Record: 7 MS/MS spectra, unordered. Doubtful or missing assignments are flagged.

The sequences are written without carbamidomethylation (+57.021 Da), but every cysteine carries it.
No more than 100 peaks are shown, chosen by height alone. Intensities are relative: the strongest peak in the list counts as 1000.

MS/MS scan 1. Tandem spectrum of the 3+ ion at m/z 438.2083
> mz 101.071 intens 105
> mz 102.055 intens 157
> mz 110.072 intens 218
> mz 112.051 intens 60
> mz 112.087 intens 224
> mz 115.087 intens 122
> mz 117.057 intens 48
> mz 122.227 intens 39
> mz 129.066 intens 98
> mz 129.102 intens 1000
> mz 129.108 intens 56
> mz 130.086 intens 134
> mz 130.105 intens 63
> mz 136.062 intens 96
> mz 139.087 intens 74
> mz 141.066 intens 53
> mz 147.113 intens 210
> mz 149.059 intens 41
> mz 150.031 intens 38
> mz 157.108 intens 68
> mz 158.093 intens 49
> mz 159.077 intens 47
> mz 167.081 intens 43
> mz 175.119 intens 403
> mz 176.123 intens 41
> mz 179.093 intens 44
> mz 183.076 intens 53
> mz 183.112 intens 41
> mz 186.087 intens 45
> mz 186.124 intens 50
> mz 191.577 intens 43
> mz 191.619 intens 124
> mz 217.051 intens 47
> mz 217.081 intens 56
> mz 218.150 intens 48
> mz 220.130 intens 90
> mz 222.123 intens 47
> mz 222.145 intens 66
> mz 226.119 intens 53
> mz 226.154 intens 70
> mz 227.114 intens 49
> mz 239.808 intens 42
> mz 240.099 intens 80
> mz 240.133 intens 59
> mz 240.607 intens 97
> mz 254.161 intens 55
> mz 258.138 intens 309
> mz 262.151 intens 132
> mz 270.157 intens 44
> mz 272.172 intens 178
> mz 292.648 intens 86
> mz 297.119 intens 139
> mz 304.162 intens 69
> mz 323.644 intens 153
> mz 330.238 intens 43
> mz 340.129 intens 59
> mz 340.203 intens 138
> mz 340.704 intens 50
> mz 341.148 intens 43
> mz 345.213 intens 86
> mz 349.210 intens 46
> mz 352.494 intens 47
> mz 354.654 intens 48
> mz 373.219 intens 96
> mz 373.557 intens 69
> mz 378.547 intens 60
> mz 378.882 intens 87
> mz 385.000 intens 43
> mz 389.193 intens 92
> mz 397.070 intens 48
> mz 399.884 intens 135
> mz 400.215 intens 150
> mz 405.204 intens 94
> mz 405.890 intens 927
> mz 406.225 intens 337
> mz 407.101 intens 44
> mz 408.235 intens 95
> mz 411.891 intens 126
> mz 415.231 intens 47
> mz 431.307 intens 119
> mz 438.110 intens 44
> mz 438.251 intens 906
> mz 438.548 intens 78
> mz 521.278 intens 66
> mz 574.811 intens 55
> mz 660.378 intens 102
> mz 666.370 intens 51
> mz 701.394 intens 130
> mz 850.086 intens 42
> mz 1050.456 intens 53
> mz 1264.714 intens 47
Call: unknown
Observed mass: 1311.603 Da

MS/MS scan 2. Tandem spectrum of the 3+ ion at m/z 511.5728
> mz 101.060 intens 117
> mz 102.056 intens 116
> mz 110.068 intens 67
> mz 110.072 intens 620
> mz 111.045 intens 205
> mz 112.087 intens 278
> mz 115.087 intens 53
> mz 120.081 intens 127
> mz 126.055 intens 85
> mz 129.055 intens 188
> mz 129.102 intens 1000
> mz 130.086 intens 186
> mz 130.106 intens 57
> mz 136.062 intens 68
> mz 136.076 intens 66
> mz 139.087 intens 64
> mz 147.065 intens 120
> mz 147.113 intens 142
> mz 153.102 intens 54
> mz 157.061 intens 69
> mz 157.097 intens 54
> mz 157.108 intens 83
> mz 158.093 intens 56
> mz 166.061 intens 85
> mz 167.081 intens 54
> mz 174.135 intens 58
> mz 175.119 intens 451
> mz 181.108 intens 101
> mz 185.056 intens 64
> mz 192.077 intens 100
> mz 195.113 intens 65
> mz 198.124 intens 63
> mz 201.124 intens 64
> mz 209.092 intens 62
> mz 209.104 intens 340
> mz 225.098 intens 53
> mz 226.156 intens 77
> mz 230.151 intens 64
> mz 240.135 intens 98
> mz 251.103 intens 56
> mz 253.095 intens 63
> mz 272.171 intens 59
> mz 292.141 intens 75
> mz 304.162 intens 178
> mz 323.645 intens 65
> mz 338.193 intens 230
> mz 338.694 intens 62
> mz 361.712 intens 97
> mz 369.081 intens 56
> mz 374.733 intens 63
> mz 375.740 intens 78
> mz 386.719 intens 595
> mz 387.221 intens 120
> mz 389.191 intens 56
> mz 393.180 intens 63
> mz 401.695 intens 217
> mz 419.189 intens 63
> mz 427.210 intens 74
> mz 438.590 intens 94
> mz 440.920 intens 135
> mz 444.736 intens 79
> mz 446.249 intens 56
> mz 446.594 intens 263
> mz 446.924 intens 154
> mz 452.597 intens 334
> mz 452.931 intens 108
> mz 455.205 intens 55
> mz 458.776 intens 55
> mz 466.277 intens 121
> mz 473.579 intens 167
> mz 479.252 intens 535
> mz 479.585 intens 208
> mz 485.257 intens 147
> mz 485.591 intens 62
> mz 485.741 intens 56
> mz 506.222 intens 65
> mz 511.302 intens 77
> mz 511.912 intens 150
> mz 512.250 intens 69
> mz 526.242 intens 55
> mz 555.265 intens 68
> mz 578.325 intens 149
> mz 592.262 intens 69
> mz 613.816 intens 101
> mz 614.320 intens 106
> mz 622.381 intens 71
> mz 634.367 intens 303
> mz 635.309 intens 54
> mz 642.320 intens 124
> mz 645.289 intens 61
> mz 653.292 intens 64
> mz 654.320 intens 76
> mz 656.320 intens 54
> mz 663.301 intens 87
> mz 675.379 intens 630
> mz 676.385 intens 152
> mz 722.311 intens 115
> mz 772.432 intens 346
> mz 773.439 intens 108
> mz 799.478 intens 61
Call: AHT(ph)FSHPPSSTKR
Probability: 75%
Next best: AHTFS(ph)HPPSSTKR (25%)
Observed mass: 1531.697 Da
Ions assigned (best match): 175.119 y1 | 578.325 y5 | 675.379 y6 | 338.193 y6^2 | 772.432 y7 | 386.719 y7^2 | 209.104 b2 | 157.108 y1-H2O | 158.093 y1-NH3 | 613.816 y11-H3PO4^2 | 292.141 b3-H3PO4 | 526.242 b5-H3PO4 | 663.301 b6-H3PO4 | 181.108 a2 | 110.072 Imm-H | 112.087 Imm-R-NH3 | 120.081 Imm-F | 338.694 y6^2 isotope | 387.221 y7^2 isotope | 614.320 y11-H3PO4^2 isotope | 676.385 y6 isotope | 773.439 y7 isotope

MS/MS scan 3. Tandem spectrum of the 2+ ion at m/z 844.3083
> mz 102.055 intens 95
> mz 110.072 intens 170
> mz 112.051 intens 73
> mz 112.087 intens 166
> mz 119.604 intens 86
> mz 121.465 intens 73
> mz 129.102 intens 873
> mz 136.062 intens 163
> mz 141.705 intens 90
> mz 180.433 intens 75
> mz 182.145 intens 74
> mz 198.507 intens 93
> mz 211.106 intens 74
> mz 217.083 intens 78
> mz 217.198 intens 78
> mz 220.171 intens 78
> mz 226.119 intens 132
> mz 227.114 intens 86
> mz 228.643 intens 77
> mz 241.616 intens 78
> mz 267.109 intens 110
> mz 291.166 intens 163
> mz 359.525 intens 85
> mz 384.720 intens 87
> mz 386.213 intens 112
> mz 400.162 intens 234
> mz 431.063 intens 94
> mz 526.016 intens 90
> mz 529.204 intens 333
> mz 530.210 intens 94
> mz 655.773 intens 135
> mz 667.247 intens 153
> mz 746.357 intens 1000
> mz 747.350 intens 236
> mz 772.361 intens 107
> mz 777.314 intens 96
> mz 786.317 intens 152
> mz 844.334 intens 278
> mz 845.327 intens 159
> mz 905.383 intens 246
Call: unknown
Observed mass: 1686.602 Da

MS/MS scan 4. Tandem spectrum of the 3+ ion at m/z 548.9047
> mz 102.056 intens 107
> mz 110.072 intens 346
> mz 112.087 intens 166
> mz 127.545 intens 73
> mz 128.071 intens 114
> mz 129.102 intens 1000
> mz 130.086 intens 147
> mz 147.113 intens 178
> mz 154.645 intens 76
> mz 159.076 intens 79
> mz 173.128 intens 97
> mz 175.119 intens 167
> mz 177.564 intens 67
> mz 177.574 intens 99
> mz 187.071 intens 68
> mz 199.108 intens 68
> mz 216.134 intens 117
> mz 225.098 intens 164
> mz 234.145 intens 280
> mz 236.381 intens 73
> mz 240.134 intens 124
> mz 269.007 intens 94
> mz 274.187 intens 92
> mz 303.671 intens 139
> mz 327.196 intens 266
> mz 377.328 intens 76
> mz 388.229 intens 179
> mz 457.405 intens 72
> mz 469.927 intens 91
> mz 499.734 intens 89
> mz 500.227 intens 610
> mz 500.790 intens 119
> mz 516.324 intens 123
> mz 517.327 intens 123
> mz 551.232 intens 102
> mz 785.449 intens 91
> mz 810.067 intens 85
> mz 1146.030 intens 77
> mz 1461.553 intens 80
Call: no reliable match
Observed mass: 1643.692 Da

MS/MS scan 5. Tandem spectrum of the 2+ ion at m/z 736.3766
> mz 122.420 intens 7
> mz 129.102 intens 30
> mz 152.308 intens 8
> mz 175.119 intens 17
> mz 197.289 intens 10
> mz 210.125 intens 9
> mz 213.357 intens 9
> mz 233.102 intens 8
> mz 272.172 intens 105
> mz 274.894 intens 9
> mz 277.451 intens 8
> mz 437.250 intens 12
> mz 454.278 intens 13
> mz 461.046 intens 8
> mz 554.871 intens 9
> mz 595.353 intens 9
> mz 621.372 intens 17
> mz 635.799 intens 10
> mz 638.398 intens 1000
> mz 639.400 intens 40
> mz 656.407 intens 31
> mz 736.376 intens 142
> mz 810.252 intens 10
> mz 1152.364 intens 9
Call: unknown
Observed mass: 1470.739 Da

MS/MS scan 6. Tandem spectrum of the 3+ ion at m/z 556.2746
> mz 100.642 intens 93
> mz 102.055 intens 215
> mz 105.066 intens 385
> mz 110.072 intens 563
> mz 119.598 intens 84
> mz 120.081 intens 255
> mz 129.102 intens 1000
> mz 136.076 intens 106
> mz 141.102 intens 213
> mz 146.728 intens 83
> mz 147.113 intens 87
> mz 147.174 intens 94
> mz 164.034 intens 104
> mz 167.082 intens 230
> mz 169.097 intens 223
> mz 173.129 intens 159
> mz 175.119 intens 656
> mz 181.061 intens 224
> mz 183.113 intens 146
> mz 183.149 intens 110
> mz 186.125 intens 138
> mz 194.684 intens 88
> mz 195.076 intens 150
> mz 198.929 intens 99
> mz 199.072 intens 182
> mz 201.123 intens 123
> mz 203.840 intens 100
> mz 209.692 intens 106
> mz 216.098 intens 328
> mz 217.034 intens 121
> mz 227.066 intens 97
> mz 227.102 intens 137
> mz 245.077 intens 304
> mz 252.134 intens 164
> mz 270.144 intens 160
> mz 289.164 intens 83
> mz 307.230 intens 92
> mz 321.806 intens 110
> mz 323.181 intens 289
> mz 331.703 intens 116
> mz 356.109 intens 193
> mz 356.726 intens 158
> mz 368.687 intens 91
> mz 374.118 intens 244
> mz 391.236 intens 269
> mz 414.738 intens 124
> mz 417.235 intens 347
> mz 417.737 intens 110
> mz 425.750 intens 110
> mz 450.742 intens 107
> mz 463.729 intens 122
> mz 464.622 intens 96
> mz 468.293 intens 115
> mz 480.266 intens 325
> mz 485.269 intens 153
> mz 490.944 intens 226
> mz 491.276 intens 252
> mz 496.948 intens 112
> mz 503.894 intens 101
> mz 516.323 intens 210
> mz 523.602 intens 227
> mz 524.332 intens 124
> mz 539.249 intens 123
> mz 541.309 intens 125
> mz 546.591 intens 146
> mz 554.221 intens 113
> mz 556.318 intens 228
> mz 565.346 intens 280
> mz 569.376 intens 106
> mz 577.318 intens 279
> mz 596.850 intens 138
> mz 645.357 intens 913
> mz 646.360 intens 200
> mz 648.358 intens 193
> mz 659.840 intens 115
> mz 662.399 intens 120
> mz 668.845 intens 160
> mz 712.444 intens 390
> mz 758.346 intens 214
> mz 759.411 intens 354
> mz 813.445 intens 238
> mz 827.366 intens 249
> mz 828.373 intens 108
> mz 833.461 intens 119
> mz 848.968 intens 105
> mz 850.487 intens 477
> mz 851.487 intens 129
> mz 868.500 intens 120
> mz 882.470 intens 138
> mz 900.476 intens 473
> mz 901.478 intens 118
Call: no peptide assigned
Observed mass: 1665.802 Da

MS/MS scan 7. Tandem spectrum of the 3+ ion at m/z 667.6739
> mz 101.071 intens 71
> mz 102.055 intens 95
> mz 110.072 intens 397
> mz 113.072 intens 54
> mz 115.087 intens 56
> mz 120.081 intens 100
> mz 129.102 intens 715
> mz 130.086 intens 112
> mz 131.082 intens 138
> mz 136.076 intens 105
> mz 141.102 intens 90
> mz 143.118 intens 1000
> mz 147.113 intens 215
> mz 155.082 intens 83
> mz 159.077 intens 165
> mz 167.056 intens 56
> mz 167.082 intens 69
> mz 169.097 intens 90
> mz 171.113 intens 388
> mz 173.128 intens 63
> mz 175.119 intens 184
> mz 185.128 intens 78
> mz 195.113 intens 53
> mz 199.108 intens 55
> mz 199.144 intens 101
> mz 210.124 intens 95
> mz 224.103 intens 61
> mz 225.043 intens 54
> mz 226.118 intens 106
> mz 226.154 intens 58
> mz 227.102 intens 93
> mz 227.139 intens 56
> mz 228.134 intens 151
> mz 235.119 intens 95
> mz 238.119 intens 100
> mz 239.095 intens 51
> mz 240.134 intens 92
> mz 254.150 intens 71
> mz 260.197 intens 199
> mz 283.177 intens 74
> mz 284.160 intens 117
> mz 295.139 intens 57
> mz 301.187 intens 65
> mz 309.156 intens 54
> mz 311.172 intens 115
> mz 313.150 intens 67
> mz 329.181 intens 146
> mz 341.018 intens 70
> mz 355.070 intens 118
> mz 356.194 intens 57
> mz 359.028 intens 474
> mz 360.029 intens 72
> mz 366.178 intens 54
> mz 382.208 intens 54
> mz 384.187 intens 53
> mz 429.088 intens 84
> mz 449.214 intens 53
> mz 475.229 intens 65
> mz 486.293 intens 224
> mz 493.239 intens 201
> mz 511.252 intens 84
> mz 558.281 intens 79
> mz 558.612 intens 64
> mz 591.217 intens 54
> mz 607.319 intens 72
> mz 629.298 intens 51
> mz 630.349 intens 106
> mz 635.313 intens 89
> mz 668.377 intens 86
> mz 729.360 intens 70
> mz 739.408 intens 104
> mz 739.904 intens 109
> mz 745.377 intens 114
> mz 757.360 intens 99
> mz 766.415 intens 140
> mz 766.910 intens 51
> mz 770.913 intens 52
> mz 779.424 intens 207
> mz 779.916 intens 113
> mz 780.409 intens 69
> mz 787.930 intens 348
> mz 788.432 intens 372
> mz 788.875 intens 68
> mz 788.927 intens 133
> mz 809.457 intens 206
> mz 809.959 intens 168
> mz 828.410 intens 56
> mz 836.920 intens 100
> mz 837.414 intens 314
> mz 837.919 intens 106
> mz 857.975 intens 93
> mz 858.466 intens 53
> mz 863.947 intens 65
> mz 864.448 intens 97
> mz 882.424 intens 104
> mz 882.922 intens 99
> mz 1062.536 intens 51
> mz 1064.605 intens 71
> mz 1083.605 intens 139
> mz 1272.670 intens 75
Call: GIGTPPNTT(ph)PIKNGSPEIK
Probability: 65%
Next best: GIGTPPNTTPIKNGS(ph)PEIK (20%); GIGTPPNT(ph)TPIKNGSPEIK (15%)
Observed mass: 2000.000 Da
Ions assigned (best match): 147.113 y1 | 260.197 y2 | 486.293 y4 | 630.349 y6 | 836.920 y15^2 | 171.113 b2 | 228.134 b3 | 329.181 b4 | 129.102 y1-H2O | 130.086 y1-NH3 | 1064.605 y10-H2O | 739.408 y14-H3PO4^2 | 787.930 y15-H3PO4^2 | 828.410 y15-NH3^2 | 210.124 b3-H2O | 311.172 b4-H2O | 143.118 a2 | 301.187 a4 | 295.139 int PNT-H2O | 309.156 int PPN | 313.150 int PNT | 591.217 int PPNTT(ph) | 102.055 Imm-E | 739.904 y14-H3PO4^2 isotope | 788.432 y15-H3PO4^2 isotope | 788.927 y15-H3PO4^2 2nd isotope

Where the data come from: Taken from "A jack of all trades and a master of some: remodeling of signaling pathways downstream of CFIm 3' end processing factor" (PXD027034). The biological source of the sample is Homo sapiens. Note that the instrument was Q Exactive HF.